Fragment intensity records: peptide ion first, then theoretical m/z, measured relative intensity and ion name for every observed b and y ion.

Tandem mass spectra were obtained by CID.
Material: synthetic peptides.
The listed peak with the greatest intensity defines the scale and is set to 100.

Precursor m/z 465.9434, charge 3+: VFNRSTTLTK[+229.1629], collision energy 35
919.50 | 6 "b8"; 806.42 | 13 "b7"; 705.37 | 6 "b6"; 691.46 | 1 "y4"; 648.88 | 9 "y9^2+"; 590.41 | 12 "y3"; 575.34 | 44 "y8^2+"; 518.32 | 3 "y7^2+"; 517.29 | 4 "b4"; 510.78 | 35 "b9^2+"
477.32 | 100 "y2"; 440.27 | 26 "y6^2+"; 403.71 | 9 "b7^2+"; 396.76 | 3 "y5^2+"; 376.28 | 61 "y1"; 353.19 | 4 "b6^2+"; 346.23 | 6 "y4^2+"; 295.71 | 14 "y3^2+"; 247.14 | 6 "b2"; 239.17 | 16 "y2^2+"

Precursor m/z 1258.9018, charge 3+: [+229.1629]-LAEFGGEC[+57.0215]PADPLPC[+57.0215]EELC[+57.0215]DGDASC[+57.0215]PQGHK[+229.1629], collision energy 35
1802.80 | 1 "y14"; 1716.73 | 3 "y29^2+"; 1700.21 | 3 "b29^2+"; 1673.76 | 3 "y13"; 1586.77 | 27 "b13"; 1560.67 | 8 "y12"; 1543.15 | 4 "y26^2+"; 1514.64 | 3 "y25^2+"; 1486.13 | 1 "y24^2+"; 1473.69 | 1 "b12"
1421.61 | 4 "y23^2+"; 1400.64 | 8 "y11"; 1376.64 | 69 "b11"; 1341.59 | 8 "y22^2+"; 1293.07 | 1 "y21^2+"; 1285.62 | 15 "y10"; 1261.61 | 3 "b10"; 1228.59 | 19 "y9"; 1200.04 | 100 "y19^2+"; 1190.57 | 9 "b9"
1151.51 | 6 "y18^2+"; 1113.57 | 18 "y8"; 1094.97 | 38 "y17^2+"; 1093.52 | 22 "b8"; 1046.44 | 3 "y16^2+"; 1042.53 | 12 "y7"; 966.42 | 5 "y15^2+"; 955.50 | 8 "y6"; 933.49 | 17 "b7"; 901.90 | 6 "y14^2+"
837.38 | 4 "y13^2+"; 804.45 | 6 "b6"; 795.47 | 18 "y5"; 780.84 | 5 "y12^2+"; 747.42 | 6 "b5"; 700.82 | 1 "y11^2+"; 698.41 | 3 "y4"; 690.40 | 5 "b4"; 643.31 | 12 "y10^2+"; 614.80 | 3 "y9^2+"
570.36 | 8 "y3"; 557.29 | 6 "y8^2+"; 543.33 | 6 "b3"; 521.77 | 1 "y7^2+"; 513.33 | 5 "y2"; 478.25 | 3 "y6^2+"; 398.24 | 4 "y5^2+"; 376.28 | 6 "y1"

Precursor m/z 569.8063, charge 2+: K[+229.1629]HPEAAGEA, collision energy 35
920.52 | 1 "b7"; 792.46 | 2 "b5"; 721.42 | 10 "b4"; 644.29 | 64 "y7"; 547.24 | 2 "y6"; 525.28 | 100 "b8^2+"; 495.32 | 93 "b2"; 460.76 | 36 "b7^2+"; 432.25 | 46 "b6^2+"; 418.19 | 9 "y5"
396.73 | 23 "b5^2+"; 361.21 | 11 "b4^2+"; 347.16 | 2 "y4"

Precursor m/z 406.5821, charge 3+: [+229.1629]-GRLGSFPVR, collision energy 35
847.50 | 1 "b6"; 775.45 | 3 "y7"; 662.36 | 3 "y6"; 605.34 | 4 "y5"; 522.31 | 100 "b8^2+"; 518.31 | 7 "y4"; 472.78 | 48 "b7^2+"; 466.28 | 3 "y8^2+"; 443.29 | 1 "b2"; 424.25 | 30 "b6^2+"
388.23 | 49 "y7^2+"; 371.24 | 38 "y3"; 350.72 | 5 "b5^2+"; 307.20 | 7 "b4^2+"; 287.19 | 5 "b1"; 278.69 | 1 "b3^2+"; 274.19 | 4 "y2"; 259.66 | 1 "y4^2+"; 222.15 | 10 "b2^2+"; 186.12 | 4 "y3^2+"
175.12 | 37 "y1"

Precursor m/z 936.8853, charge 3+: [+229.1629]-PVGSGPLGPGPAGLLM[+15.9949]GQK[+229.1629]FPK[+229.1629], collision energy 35
1192.18 | 50 "y20^2+"; 1168.66 | 75 "b20^2+"; 1163.67 | 50 "y19^2+"; 1162.73 | 50 "y6"; 1120.16 | 50 "y18^2+"; 1095.13 | 50 "b19^2+"; 1091.64 | 50 "y17^2+"; 1048.60 | 25 "b10"; 986.58 | 75 "y15^2+"; 977.65 | 25 "y4"
958.07 | 25 "y14^2+"; 909.54 | 100 "y13^2+"; 894.52 | 100 "b8"; 881.03 | 25 "y12^2+"; 837.50 | 100 "b7"; 796.98 | 25 "y10^2+"; 627.37 | 50 "b5"; 620.40 | 25 "y3"; 581.87 | 25 "y6^2+"; 570.34 | 25 "b4"
473.33 | 100 "y2"; 426.29 | 25 "b2"

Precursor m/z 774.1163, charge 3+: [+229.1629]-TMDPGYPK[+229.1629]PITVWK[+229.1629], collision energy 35
1589.98 | 1 "y9"; 995.57 | 2 "y13^2+"; 972.61 | 14 "y6"; 930.05 | 1 "y12^2+"; 894.42 | 6 "b6"; 880.00 | 4 "b12^2+"; 875.56 | 1 "y5"; 872.53 | 100 "y11^2+"; 830.46 | 3 "b11^2+"; 824.01 | 1 "y10^2+"
795.49 | 4 "y9^2+"; 762.47 | 5 "y4"; 731.36 | 2 "b5"; 723.40 | 1 "b9^2+"; 713.96 | 30 "y8^2+"; 674.87 | 16 "b8^2+"; 661.42 | 5 "y3"; 577.29 | 49 "b3"; 562.36 | 6 "y2"; 462.26 | 2 "b2"
376.28 | 3 "y1"; 331.22 | 2 "b1"

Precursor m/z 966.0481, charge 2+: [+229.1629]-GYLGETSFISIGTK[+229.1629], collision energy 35
1644.90 | 5 "y13"; 1555.82 | 11 "b13"; 1481.84 | 24 "y12"; 1454.77 | 12 "b12"; 1397.75 | 37 "b11"; 1368.76 | 60 "y11"; 1311.74 | 13 "y10"; 1284.67 | 53 "b10"; 1197.64 | 66 "b9"; 1182.69 | 58 "y9"
1084.55 | 55 "b8"; 1081.65 | 47 "y8"; 994.61 | 30 "y7"; 937.48 | 40 "b7"; 850.45 | 35 "b6"; 847.55 | 58 "y6"; 822.96 | 7 "y13^2+"; 749.40 | 70 "b5"; 734.46 | 100 "y5"; 647.43 | 43 "y4"
620.36 | 25 "b4"; 563.34 | 40 "b3"; 534.34 | 98 "y3"; 477.32 | 17 "y2"; 450.26 | 43 "b2"; 376.28 | 29 "y1"; 287.19 | 7 "b1"

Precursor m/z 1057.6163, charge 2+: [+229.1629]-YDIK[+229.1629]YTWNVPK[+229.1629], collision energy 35
1738.96 | 1 "b10"; 1722.00 | 3 "y10"; 1641.90 | 82 "b9"; 1606.97 | 12 "y9"; 1542.84 | 36 "b8"; 1493.89 | 4 "y8"; 1428.79 | 10 "b7"; 1242.71 | 12 "b6"; 1141.67 | 14 "b5"; 1136.63 | 16 "y7"
978.60 | 51 "b4"; 973.57 | 15 "y6"; 872.52 | 12 "y5"; 869.98 | 7 "b10^2+"; 861.50 | 15 "y10^2+"; 821.46 | 33 "b9^2+"; 803.99 | 69 "y9^2+"; 771.92 | 39 "b8^2+"; 747.45 | 7 "y8^2+"; 714.90 | 3 "b7^2+"
686.44 | 10 "y4"; 621.86 | 1 "b6^2+"; 621.34 | 8 "b3"; 572.40 | 9 "y3"; 571.34 | 1 "b5^2+"; 508.26 | 19 "b2"; 473.33 | 100 "y2"; 393.23 | 3 "b1"; 376.28 | 8 "y1"